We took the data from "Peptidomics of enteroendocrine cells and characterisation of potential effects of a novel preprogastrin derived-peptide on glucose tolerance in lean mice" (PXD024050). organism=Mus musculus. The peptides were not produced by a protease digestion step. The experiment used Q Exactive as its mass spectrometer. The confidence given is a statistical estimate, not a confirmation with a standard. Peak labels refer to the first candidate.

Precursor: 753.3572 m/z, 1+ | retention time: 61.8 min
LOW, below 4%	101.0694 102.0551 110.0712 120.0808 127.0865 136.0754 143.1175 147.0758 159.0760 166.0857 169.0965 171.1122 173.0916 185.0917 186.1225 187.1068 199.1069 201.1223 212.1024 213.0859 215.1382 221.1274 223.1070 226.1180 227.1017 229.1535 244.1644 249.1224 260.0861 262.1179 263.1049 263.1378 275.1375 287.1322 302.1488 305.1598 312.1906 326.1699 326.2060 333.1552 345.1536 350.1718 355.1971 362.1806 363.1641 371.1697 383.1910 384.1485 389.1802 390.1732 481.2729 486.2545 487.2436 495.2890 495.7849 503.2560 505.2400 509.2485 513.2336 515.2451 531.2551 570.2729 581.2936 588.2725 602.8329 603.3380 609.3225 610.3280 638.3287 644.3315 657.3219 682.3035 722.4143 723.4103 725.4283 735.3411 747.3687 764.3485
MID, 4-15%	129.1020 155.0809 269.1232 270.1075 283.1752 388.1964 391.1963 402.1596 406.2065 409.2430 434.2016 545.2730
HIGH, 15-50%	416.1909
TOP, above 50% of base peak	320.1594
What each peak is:
  120.0808 F immonium
  127.0865 internal PG-28
  155.0809 internal PG
  166.0857 y1
  169.0965 internal AP
  221.1274 a2
  223.1070 y2
  226.1180 internal GAP
  249.1224 b2
  262.1179 internal FGG
  302.1488 y3-18
  320.1594 y3
  333.1552 internal FGGA
  345.1536 b4-18
  363.1641 b4
  391.1963 y4
  406.2065 a5
  416.1909 b5-18
  434.2016 b5
  503.2560 a6
  505.2400 y6
  531.2551 b6
  588.2725 b7
  735.3411 prec-18
Peptide call: TFGGAPGF (very strong)
PTMs: none; Intensity explained: 55%; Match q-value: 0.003; Protein match: Desmin (Des, P31001); Position in protein: 17-24; Protein's organism: Mus musculus; Precursor neutral mass: 752.350 Da; Residues the ladder does not order: T1-F2